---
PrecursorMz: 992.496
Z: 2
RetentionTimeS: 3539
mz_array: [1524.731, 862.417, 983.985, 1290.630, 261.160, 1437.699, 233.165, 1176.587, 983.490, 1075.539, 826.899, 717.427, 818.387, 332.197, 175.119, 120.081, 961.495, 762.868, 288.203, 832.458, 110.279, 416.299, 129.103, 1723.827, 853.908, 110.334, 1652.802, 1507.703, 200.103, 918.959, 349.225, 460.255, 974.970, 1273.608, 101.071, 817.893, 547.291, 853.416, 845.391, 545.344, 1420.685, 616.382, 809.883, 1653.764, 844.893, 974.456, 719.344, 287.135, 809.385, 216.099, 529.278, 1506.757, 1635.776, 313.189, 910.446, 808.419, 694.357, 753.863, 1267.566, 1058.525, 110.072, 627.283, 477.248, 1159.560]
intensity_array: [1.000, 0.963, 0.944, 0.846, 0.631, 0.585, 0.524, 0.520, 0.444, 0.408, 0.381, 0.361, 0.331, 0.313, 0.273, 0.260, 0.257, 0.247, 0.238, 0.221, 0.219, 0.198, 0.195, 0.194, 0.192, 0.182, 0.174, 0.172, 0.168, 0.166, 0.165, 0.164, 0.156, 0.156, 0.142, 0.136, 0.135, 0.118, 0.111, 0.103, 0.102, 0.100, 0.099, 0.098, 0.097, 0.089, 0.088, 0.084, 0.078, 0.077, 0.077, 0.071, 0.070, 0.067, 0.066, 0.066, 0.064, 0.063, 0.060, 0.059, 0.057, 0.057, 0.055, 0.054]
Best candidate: FLAQSFNTNEDTAEKLR
Chance of being right: 99%
Chemical formula: C86H134N24O30 | Calculated mass: 1982.9698 Da | Explained intensity: 86% | Bond coverage: 16 of 16 | Termini: one end was not made by the enzyme | Residues whose order the peaks leave open: none
Interpreted peaks:
101.071,imm Q
120.081,imm F
175.119,y1
200.103,internal AQ
216.099,internal QS
233.165,a2
261.160,b2
287.135,internal AQS
288.203,y2
313.189,internal LAQ
332.197,b3
416.299,y3
460.255,b4
529.278,b5-H2O
545.344,y4
547.291,b5
616.382,y5
694.357,b6
717.427,y6
753.863,y13-H2O(2+)
762.868,y13(2+)
817.893,y14-H2O(2+)
818.387,y14-NH3(2+)
826.899,y14(2+)
832.458,y7
853.416,y15-H2O(2+)
853.908,y15-NH3(2+)
862.417,y15(2+)
910.446,y16-NH3(2+)
918.959,y16(2+)
961.495,y8
983.490,precursor-H2O(2+)
983.985,precursor-NH3(2+)
1075.539,y9
1159.560,y10-NH3
1176.587,y10
1267.566,b11
1273.608,y11-NH3
1290.630,y11
1437.699,y12
1507.703,y13-NH3
1524.731,y13
1635.776,y14-NH3
1652.802,y14
1723.827,y15

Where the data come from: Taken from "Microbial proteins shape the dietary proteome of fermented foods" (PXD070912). Conditions of this sample: material: tempeh; extract: SDS lysate, S-Trap tryptic peptides. Digestion was done with trypsin. Mass spectrometer: Orbitrap Exploris 480. Fragmentation method: HCD.